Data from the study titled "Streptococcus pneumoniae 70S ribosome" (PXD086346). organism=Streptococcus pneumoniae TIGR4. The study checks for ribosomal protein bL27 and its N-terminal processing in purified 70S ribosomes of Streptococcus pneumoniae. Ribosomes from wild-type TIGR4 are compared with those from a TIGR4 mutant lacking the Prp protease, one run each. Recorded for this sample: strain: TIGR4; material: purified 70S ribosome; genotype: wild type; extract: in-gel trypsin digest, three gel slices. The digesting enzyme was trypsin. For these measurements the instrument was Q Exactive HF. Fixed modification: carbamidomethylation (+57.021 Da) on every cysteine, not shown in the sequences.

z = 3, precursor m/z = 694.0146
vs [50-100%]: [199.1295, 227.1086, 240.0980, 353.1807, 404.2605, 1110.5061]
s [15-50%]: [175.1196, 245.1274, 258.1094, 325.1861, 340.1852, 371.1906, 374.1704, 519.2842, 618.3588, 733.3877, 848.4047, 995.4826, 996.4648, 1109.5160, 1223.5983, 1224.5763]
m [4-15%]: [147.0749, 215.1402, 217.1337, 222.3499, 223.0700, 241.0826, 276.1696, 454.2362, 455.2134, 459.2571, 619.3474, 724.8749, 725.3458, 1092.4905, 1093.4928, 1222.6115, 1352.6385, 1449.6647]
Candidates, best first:
  EQLIFPEIN[Deamidated]FDDVDKTR, 95%
PTMs: deamidation on N9 | Chemical formula: C93H142N22O32 | Precursor error: +2.8 ppm | Bond coverage: 14 of 16 | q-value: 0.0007 | Protein's organism: Streptococcus pneumoniae | Neutral mass: 2079.022 Da | Order taken from the database: E1-Q2, I4-F5
Interpreted peaks:
240.0980,b2-H2O
353.1807,b3-H2O
404.2605,y3
1110.5061,y9
995.4826,y8
258.1094,b2
618.3588,y5
1223.5983,y10
733.3877,y6
371.1906,b3
519.2842,y4
848.4047,y7
374.1704,FPE internal
340.1852,PEI internal
245.1274,FP internal
175.1196,y1
1449.6647,y12
1093.4928,y9-NH3
217.1337,FP-CO internal
241.0826,b2-NH3
1352.6385,y11
725.3458,y12^2
455.2134,PEIN[Deamidated] internal
276.1696,y2
1092.4905,y9-H2O